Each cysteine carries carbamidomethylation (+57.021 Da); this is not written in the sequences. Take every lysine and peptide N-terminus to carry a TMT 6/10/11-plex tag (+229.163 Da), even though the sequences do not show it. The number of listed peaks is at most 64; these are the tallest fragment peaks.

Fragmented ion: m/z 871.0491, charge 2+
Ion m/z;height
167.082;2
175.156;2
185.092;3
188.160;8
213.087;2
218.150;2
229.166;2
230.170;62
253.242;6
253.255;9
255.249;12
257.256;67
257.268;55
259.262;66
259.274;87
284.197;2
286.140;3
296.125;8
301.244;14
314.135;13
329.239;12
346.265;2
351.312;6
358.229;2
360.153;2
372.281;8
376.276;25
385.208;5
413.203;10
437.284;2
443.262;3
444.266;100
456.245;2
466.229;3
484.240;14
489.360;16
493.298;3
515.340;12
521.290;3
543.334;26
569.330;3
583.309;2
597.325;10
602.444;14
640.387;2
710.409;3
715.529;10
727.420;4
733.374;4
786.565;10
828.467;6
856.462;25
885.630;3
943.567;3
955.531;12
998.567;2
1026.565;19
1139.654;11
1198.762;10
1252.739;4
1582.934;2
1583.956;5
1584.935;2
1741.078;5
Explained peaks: 376.276 y1 +K, 489.360 y2 +I, 602.444 y3 +L, 715.529 y4 +L, 786.565 y5 +A, 885.630 y6 +V, 1198.762 y9 +PSE, 329.239 b1 +V, 444.266 b2 +D, 543.334 b3 +V, 640.387 b4 +P, 727.420 b5 +S, 856.462 b6 +E, 955.531 b7 +V, 1026.565 b8 +A, 1139.654 b9 +L, 1252.739 b10 +L, 301.244 a1, 515.340 a3, 828.467 a6, 998.567 a8, 1741.078 precursor, 284.197 internal-VAL, 296.125 internal-PSE-H2O, 314.135 internal-PSE, 413.203 internal-VPSE, 484.240 internal-PSEVA, 597.325 internal-PSEVAL, 230.170 whole tag
Candidate: VDVPSEVALLIK, likely, 75% / none of these, unlikely, 25%
Neutral mass: 1740.084 Da

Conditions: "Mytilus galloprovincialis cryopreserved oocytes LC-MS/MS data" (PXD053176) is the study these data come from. The sample material stems from Mytilus galloprovincialis. Experimental condition: material: oocytes; multiplexed conditions: seawater control, DMSO 1.5 M, ethylene glycol 1.5 M, each cryoprotectant with flash freezing or monitored slow freezing; fraction: 6. Protease: trypsin. For these measurements the instrument was LTQ Orbitrap Elite.